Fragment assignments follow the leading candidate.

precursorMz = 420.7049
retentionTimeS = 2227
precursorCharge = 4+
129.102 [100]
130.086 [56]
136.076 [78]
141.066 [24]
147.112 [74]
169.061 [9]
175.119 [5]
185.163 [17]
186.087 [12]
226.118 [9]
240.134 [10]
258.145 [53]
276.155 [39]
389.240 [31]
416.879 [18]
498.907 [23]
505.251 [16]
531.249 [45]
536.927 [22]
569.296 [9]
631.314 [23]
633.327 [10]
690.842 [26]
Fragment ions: 147.11: y1 +K, 276.16: y2 +E, 389.24: y3 +I, 505.25: y8(2+), 569.30: y9(2+) +K, 633.33: y10(2+) +Q, 690.84: y11(2+) +D, 498.91: y12(3+) +N, 536.93: y13(3+) +N, 186.09: b2 +AN, 129.10: y1-H2O, 130.09: y1-NH3, 258.15: y2-H2O, 169.06: b2-NH3, 136.08: Y immonium
Likeliest peptide: ANNDQKRDEGYIEK
P(correct): 0.99
Competing matches: nothing close
Modified residues: none; Matched intensity: 79%; Bonds covered: 9 of 13; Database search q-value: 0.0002; Protein match: Small ribosomal subunit protein uS5 (rpsE, Q88QL8); Taxon: Pseudomonas putida; Observed mass: 1678.790 Da; Order taken from the database: R7-Y11

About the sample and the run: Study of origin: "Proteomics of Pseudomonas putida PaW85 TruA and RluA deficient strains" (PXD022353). The sample is from Pseudomonas putida KT2440. Cleavage enzyme: trypsin. Source instrument: LTQ Orbitrap XL.